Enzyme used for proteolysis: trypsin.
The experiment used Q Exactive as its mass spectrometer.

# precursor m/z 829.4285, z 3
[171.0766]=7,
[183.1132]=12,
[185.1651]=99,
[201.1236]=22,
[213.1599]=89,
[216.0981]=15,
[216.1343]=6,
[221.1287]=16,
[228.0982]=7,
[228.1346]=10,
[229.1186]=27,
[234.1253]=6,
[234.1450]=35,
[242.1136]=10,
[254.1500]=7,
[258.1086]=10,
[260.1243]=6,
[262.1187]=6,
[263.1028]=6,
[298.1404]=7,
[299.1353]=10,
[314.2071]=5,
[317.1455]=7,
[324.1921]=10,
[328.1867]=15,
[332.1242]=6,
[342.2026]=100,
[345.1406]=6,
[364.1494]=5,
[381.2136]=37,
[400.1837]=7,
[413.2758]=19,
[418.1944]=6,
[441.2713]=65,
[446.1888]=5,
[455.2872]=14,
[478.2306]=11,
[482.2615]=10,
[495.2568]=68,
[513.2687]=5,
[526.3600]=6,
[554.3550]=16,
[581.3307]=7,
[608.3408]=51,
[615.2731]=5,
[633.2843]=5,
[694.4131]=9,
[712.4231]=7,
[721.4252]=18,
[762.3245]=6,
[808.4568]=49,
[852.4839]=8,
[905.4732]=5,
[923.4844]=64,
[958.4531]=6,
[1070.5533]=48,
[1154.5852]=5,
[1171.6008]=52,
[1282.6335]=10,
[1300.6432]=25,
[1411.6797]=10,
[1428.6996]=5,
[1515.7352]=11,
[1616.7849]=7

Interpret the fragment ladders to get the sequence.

The precursor at m/z 829.4285 with charge 3+ has a neutral mass of 2485.264 Da.

y-ion series, C-terminus onward, starting at 19.018 (water plus a proton):
y2 234.1450: +215.1272 = possibly K + S
y3 381.2136: +147.0686 = F
y4 495.2568: +114.0432 = N
y5 608.3408: +113.0840 = L/I
y6 721.4252: +113.0844 = L/I
y7 808.4568: +87.0316 = S
y8 923.4844: +115.0276 = D
y9 1070.5533: +147.0689 = F
y10 1171.6008: +101.0475 = T
y11 1300.6432: +129.0424 = E
y12 1428.6996: +128.0564 = Q
y13 1515.7352: +87.0356 = S
y14 1616.7849: +101.0497 = T
Spacing between the final y ion and MH+: 869.49 = a gap, not read here

b ladder, starting at 1.007 for a proton, read from the N-terminus:
b2 213.1599: +212.1526 = possibly L/I + V
b3 342.2026: +129.0427 = E
b4 441.2713: +99.0687 = V
b5 554.3550: +113.0837 = L/I
b7 712.4231: +158.0681 = possibly A + S, or G + T

b 712.4231 plus y 1616.7849 differs from the neutral mass plus two protons by 158.07 = possibly A + S, or G + T

So far the sequence reads [212.1526 Da]EVL[158.0681 Da][158.07 Da]TSQETFDSLLNF[215.1272 Da], with masses in place of the unread parts. Mass does not tell L from I, so L stands for either.

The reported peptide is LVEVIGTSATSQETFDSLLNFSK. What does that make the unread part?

212.1526 = LV (calculated 212.152)
158.0681 = GT (calculated 158.069)
158.07 = SA (calculated 158.069)
215.1272 = SK (calculated 215.127)
Calculated mass 2485.259 Da; observed 2485.264 Da.

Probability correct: 0.99
Fragment assignments:
  234.1450 y2
  381.2136 y3
  495.2568 y4
  608.3408 y5
  721.4252 y6
  808.4568 y7
  923.4844 y8
  1070.5533 y9
  1171.6008 y10
  1300.6432 y11
  1428.6996 y12
  1515.7352 y13
  1616.7849 y14
  213.1599 b2
  342.2026 b3
  441.2713 b4
  554.3550 b5
  712.4231 b7
  216.1343 y2-H2O
  478.2306 y4-NH3
  905.4732 y8-H2O
  1282.6335 y11-H2O
  1411.6797 y12-NH3
  958.4531 y18-NH3++
  324.1921 b3-H2O
  694.4131 b7-H2O
  852.4839 b9-H2O
  185.1651 a2
  314.2071 a3
  413.2758 a4
  526.3600 a5
  183.1132 int. SL-H2O
  201.1236 int. SL
  216.0981 int. SQ
  228.1346 int. LN
  229.1186 int. VE
  234.1253 int. NF-CO
  242.1136 int. TSA-H2O
  258.1086 int. QE
  260.1243 int. TSA
  262.1187 int. NF
  263.1028 int. FD
  299.1353 int. TSQ-H2O
  317.1455 int. TSQ
  328.1867 int. VEV
  345.1406 int. SQE
  364.1494 int. TFD
  446.1888 int. TSQE